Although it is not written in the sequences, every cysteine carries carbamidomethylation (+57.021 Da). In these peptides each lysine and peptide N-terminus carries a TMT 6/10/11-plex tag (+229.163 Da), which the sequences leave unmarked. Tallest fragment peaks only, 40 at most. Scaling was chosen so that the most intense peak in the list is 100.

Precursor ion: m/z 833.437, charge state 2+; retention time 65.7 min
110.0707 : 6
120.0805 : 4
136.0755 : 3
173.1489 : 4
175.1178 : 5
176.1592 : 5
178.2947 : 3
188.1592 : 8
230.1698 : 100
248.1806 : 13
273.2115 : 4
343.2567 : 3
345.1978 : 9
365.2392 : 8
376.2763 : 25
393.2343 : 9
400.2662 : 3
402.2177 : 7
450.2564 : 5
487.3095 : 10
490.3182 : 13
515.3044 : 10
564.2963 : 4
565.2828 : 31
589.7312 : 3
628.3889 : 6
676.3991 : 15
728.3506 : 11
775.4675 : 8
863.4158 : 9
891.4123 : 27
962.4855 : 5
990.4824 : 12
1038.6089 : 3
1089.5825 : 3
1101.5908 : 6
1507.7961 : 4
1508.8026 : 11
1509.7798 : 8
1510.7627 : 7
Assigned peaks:
y1 +K: 376.2763
y2 +N: 490.3182
y3 +W: 676.3991
y4 +V: 775.4675
y6 +YY: 1101.5908
b1 +Y: 393.2343
b2 +G: 450.2564
b3 +D: 565.2828
b4 +Y: 728.3506
b5 +Y: 891.4123
b6 +V: 990.4824
a1: 365.2392
a5: 863.4158
a6: 962.4855
imm Y: 136.0755
whole tag: 230.1698
Top candidate: YGDYYVWNK (secure)
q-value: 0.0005; Measured neutral mass: 1664.859 Da; Order not fixed by the main ion series: none

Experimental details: Species in the dataset: Homo sapiens and Mus musculus. Sample conditions: method: TMT isobaric labelling, high pH reversed-phase fractionation, nanoLC-MS/MS DDA; fraction: fraction 3. The protease used was trypsin. Dissociation method: HCD.